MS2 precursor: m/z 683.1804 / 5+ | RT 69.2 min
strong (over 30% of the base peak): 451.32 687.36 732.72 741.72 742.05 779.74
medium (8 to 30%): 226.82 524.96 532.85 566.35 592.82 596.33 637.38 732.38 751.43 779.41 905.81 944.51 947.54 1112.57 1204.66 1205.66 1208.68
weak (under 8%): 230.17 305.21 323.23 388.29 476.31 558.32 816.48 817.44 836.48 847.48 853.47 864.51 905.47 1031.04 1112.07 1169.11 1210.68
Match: [TMTpro]-HK[TMTpro]AEYTPHVDTGDYIIVLNADK[TMTpro] (prob. 99%)
Chemical formula: C136[13C]21H246N32[15N]6O45
Theoretical neutral mass: 3410.8656 Da
Error: +0.0 ppm
Cleavages seen: 12 of 21
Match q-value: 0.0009
Measured neutral mass: 3410.866 Da
Residues whose order the peaks leave open: H1-H8, G12-D13, I16-V17
Ion assignments:
305.21 → whole tag
451.32 → y1+
524.96 → b8+++
566.35 → y2+
596.33 → b10+++
637.38 → y3+
687.36 → b13+++
741.72 → b14+++
742.05 → b14+++ isotope
751.43 → y4+
779.41 → b15+++
779.74 → b15+++ isotope
836.48 → b9++
847.48 → y5-NH3+
864.51 → y5+
944.51 → b11++
1112.07 → b14++
1112.57 → b14++ isotope

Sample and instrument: Enzyme used for proteolysis: trypsin. The measurements were made on Orbitrap Fusion Lumos.